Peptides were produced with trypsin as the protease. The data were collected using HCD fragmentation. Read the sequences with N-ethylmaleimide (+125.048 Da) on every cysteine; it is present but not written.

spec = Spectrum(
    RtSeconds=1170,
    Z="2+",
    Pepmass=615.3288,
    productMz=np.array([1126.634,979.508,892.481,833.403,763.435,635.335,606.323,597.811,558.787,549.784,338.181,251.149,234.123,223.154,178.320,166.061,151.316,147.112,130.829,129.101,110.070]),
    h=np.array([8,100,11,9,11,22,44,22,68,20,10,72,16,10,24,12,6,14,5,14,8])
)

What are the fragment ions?
ion	m/z
imm(H)	110.070
y1-H2O	129.101
y1	147.112
a2	223.154
b2	251.149
b3	338.181
y9-H2O^2+	549.784
y9^2+	558.787
p-H2O^2+	606.323
y5	635.335
y6	763.435
y7	892.481
y8	979.508

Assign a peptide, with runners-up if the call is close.
LHSEKPDIYK (confidence 99%)